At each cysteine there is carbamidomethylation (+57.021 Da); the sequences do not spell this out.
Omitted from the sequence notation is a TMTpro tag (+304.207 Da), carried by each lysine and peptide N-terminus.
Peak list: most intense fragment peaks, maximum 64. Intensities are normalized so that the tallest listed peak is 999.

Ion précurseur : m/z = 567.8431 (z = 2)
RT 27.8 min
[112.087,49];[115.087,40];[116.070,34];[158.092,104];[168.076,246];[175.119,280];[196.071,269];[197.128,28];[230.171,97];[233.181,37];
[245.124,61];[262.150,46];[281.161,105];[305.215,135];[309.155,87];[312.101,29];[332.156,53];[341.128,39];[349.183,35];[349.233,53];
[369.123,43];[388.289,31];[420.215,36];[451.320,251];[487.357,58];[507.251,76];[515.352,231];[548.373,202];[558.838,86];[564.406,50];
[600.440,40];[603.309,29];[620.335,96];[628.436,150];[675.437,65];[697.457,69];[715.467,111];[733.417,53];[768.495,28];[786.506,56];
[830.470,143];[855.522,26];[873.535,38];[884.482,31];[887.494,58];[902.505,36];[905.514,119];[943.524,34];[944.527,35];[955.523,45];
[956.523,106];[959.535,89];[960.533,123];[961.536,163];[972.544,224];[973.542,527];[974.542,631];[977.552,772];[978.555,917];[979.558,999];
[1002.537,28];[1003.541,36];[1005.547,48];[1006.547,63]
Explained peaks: {"imm(R-17)": 112.087, "y1-17": 158.092, "y1": 175.119, "y2-17": 245.124, "y2": 262.150, "tag ion": 305.215, "y3-17": 332.156, "y3": 349.183, "y4": 420.215, "a2": 487.357, "y5": 507.251, "b2": 515.352, "p-18^2": 558.838, "a3": 600.440, "y6-17": 603.309, "y6": 620.335, "b3": 628.436, "b4-18": 697.457, "b4": 715.467, "y7": 733.417, "b5-18": 768.495, "b5": 786.506, "b6-18": 855.522, "b6": 873.535}
Shortlist:
1. PLLSASSR | 99%
Monoisotopic mass: 1133.6729 Da
Explained intensity: 22%
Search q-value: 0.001
From protein: E3 ubiquitin-protein ligase HUWE1 (HUWE1, Q7Z6Z7)
Location: 1051-1058
Species: Homo sapiens
Neutral mass: 1133.672 Da

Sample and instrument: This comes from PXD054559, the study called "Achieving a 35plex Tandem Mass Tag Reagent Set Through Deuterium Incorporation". Source organism: Homo sapiens. Sample details: material: cells. enzyme=trypsin. These are HCD spectra.